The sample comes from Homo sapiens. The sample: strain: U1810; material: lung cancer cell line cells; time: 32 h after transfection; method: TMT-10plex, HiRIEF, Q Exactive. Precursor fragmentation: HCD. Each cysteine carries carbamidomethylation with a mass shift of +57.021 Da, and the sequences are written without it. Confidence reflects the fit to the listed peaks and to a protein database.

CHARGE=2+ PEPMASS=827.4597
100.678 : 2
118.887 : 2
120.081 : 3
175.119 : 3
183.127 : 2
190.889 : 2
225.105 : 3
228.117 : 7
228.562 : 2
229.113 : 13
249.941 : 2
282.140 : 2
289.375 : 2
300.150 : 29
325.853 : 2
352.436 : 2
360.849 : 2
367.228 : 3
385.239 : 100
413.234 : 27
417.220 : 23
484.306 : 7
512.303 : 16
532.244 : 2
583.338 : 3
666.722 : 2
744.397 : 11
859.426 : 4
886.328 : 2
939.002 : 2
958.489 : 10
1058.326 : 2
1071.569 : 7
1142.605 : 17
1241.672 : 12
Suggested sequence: [Carbamyl]-AGKLVAIVDVIDQNR (0.90)
Formula: C71H124N22O23; Theoretical neutral mass: 1652.9210 Da; Mass error: -9.7 ppm; Cleavages seen: 9 of 14; Protein match: Large ribosomal subunit protein eL14 (RPL14, P50914); Protein positions: 21-35; Taxon: Homo sapiens; Residues the ladder does not order: A1-L4, V10-I11, Q13-N14
Peaks accounted for: y(1) at 175.119; y(3) at 417.220; y(4) at 532.244; y(6) at 744.397; y(7) at 859.426; y(8) at 958.489; y(9) at 1071.569; y(10) at 1142.605; y(11) at 1241.672